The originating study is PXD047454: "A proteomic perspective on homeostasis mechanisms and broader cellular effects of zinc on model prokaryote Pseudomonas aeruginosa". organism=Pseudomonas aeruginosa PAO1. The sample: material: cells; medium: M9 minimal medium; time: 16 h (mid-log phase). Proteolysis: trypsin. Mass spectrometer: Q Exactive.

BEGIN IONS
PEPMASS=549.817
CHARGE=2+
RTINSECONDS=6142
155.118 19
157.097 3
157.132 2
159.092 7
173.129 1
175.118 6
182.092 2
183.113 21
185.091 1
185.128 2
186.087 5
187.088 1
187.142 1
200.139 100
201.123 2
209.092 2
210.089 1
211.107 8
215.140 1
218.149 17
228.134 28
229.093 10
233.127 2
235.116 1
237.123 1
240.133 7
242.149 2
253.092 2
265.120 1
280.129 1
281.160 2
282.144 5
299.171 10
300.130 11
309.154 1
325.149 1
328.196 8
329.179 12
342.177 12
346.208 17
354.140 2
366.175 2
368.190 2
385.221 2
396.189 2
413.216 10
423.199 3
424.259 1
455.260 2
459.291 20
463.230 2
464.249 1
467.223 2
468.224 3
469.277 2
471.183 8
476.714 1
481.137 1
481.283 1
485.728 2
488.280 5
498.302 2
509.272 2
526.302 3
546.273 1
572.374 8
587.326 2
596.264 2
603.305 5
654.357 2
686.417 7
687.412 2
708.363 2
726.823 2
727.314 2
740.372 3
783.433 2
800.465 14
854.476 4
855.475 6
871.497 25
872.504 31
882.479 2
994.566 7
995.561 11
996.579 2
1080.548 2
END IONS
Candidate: NLANNLLQAK (confidence 99%)
Modifications: none | Intensity explained: 62% | Backbone bonds with an ion: 7 of 9 | Protein match: VacJ family lipoprotein (PA2800, Q9I043) | Taxon: Pseudomonas aeruginosa
Fragment ions: y2 = 218.149, y3 = 346.208, y4 = 459.291, y5 = 572.374, y6 = 686.417, y7 = 800.465, y8 = 871.497, b2 = 228.134, b3 = 299.171, b4 = 413.216, y2-NH3 = 201.123, y3-H2O = 328.196, y3-NH3 = 329.179, y7-NH3 = 783.433, y8-NH3 = 854.476, b2-NH3 = 211.107, b3-H2O = 281.160, b3-NH3 = 282.144, b4-NH3 = 396.189, a2 = 200.139, a4 = 385.221, int. LA-CO = 157.132, int. LA = 185.128, int. AN = 186.087, int. NN = 229.093, int. LQ = 242.149, int. ANN = 300.130, int. NNL = 342.177, int. NNLL = 455.260, int. NLLQ = 469.277, int. AN iso1 = 187.088